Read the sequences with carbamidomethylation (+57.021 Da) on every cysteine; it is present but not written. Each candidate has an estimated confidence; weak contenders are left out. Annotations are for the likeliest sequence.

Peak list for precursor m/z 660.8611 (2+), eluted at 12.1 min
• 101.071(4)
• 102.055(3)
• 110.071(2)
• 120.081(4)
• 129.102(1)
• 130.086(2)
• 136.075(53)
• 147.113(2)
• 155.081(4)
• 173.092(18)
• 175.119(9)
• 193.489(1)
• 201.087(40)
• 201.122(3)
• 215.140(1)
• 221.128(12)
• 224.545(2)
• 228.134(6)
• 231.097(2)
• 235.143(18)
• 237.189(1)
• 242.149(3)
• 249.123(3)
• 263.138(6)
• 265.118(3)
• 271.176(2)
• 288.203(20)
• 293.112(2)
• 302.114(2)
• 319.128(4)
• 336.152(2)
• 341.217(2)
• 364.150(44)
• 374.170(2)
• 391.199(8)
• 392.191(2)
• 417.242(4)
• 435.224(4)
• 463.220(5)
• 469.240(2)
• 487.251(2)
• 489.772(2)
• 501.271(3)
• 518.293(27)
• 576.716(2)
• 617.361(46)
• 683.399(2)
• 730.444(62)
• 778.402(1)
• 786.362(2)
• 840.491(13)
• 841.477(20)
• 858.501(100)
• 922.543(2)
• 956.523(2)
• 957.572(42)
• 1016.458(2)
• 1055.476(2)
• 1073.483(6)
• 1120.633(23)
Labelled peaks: 858.501 -> y7 | 730.444 -> y6 | 136.075 -> immonium Y | 617.361 -> y5 | 364.150 -> b3 | 957.572 -> y8 | 201.087 -> b2 | 518.293 -> y4 | 1120.633 -> y9 | 841.477 -> y7-NH3 | 288.203 -> y2 | 235.143 -> YV-CO internal | 173.092 -> a2 | 840.491 -> y7-H2O | 175.119 -> y1 | 391.199 -> YVQ internal | 228.134 -> VQ internal | 263.138 -> YV internal | 463.220 -> b4 | 101.071 -> immonium Q | 417.242 -> y3 | 435.224 -> a4 | 102.055 -> immonium E | 201.122 -> VT internal | 265.118 -> EY-CO internal | 501.271 -> y4-NH3 | 242.149 -> QL internal | 271.176 -> y2-NH3 | 341.217 -> VQL internal | 293.112 -> EY internal | 231.097 -> TE internal | 336.152 -> a3
Interpretation: AEYVQLVTELR (firm, 99%)
Modifications: none | Calculated monoisotopic mass: 1319.7085 Da | Precursor mass error: -0.7 ppm | Intensity explained: 90% | Backbone bonds with an ion: 9 of 10

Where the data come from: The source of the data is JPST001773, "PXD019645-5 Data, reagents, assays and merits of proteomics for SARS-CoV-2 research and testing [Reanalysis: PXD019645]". Proteolytic enzyme: trypsin. The data come from Orbitrap Fusion Lumos.